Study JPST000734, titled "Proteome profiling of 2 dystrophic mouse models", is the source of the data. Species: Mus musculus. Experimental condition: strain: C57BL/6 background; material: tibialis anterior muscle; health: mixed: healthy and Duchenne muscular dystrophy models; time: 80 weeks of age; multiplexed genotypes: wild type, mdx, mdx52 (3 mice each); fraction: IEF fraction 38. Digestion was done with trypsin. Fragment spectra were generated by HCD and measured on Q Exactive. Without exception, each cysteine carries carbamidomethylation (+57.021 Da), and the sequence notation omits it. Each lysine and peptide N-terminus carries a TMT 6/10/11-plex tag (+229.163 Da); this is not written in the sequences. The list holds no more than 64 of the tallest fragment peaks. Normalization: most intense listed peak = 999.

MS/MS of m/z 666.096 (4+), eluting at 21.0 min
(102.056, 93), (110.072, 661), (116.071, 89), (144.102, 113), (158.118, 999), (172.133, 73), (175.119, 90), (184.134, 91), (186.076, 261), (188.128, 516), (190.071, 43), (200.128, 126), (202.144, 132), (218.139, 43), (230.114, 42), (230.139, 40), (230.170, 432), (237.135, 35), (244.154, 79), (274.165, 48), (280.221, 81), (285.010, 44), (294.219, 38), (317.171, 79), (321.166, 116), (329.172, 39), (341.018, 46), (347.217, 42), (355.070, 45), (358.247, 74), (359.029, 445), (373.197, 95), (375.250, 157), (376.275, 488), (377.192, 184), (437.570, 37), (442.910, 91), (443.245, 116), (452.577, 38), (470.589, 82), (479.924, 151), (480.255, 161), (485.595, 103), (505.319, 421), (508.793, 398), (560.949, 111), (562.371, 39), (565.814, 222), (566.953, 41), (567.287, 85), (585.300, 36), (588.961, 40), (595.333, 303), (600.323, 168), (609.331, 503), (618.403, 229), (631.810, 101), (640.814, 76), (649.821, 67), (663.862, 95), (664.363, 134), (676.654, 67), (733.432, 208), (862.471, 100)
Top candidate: KQGEDNSHTQDTEDLEK, almost certain
PTMs: only the fixed ones | Chemical formula: C102[13C]12H184N27[15N]3O42 | Calculated monoisotopic mass: 2660.3498 Da | Share of listed intensity explained: 41% | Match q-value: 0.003 | Protein: Protein LYRIC (Mtdh, Q80WJ7) | Species: Mus musculus | Measured neutral mass: 2660.355 Da
Peak identities:
Imm-H: 110.072
b7²⁺: 609.331
y1: 376.275
tag ion: 230.170
y2: 505.319
b5²⁺: 508.793
y3: 618.403
b6²⁺: 565.814
y4: 733.432
b7-H2O²⁺: 600.323
y5: 862.471
Imm-E: 102.056
y2-H2O²⁺: 244.154
b2²⁺: 358.247
b11³⁺: 566.953
b1²⁺: 294.219